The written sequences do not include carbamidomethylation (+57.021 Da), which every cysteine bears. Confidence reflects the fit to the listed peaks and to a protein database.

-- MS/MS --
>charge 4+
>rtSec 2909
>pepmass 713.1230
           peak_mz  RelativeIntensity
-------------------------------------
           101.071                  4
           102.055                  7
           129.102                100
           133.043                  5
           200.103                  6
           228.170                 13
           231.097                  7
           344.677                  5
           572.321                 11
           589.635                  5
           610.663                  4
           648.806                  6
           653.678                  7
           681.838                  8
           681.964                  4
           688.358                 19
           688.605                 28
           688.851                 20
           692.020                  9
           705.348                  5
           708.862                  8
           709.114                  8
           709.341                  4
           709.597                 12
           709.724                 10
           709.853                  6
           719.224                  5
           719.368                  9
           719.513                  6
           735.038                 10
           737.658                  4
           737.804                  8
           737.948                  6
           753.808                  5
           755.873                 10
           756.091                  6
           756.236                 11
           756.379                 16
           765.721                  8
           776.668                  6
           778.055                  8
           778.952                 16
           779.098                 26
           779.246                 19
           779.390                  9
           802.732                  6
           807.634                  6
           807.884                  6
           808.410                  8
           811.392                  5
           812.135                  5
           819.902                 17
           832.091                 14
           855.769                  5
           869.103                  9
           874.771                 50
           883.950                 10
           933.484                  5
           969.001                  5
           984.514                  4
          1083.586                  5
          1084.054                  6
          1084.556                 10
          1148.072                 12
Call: VKGAAQGATEAVKQTLGLGEHDQDNRR (99%)
Monoisotopic mass: 2848.4540 Da | Precursor mass error: +3.1 ppm | Bond coverage: 14 of 26 | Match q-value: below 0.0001 | Observed mass: 2848.463 Da
Peak assignments:
- y25+++, 874.771
- y5, 688.358
- y14++, 819.902
- y13++ iso1, 756.379
- y23+++, 832.091
- b2, 228.170
- y21++, 1148.072
- y13++, 755.873
- y15++, 883.950
- y19++ iso1, 1084.556
- prec-NH3++++ iso1, 709.114
- prec-NH3++++, 708.862
- y21+++, 765.721
- y22+++, 808.410
- imm. E, 102.055
- y19++, 1084.054
- y11++, 648.806
- internal-GAA, 200.103
- y12++, 705.348
- y14-NH3++, 811.392
- y17++, 969.001
- y5++, 344.677
- y16++, 933.484
- b12, 1083.586
- y24+++, 855.769
- y15+++, 589.635
- b11, 984.514
- imm. Q, 101.071

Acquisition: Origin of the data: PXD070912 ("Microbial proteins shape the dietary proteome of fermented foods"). Protease: trypsin. Instrument and fragmentation method: Orbitrap Exploris 480, HCD.